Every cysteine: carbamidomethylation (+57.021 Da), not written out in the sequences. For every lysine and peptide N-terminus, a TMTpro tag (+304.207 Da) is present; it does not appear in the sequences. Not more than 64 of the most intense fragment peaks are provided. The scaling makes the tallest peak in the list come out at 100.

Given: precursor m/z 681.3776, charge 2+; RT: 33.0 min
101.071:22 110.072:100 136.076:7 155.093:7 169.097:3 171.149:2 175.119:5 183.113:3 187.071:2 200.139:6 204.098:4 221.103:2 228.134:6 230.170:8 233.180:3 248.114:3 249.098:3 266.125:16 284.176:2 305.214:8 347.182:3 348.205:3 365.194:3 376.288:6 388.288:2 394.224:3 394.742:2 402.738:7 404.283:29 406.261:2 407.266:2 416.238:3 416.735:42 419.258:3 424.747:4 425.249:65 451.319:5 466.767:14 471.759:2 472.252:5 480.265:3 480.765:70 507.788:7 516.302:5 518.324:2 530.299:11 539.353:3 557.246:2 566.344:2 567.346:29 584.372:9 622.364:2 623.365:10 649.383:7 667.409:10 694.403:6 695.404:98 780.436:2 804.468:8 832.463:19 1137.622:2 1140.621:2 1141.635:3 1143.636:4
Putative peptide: VYQHQVVAN
Estimated confidence: good, 95%
Close rivals: none close
PTMs: only the fixed ones
Chemical formula: C55[13C]7H97N15[15N]2O17
Share of listed intensity explained: 68%
Bond coverage: 6 of 8
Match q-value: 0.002
Protein: Serine hydroxymethyltransferase, cytosolic (SHMT1, P34896)
Location: 326-334
Assigned peaks:
  110.072 imm. H
  695.404 b3
  480.765 b5²⁺
  416.735 b4²⁺
  567.346 b2
  404.283 b1
  101.071 imm. Q
  832.463 b4
  266.125 internal QH
  667.409 a3
  305.214 cleaved tag
  804.468 a4
  136.076 imm. Y
  376.288 a1
  200.139 internal QV-CO
  228.134 internal QV
  472.252 b5-NH3²⁺
  204.098 y2
  1141.635 b7-NH3
  365.194 internal HQV
  539.353 a2
  471.759 b5-H2O²⁺
  187.071 y2-NH3
  557.246 internal YQHQ

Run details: This sample is of Homo sapiens origin. Conditions of this sample: strain: PC3; fraction: 8. Cleaved with trypsin. Instrument: Q Exactive, HCD.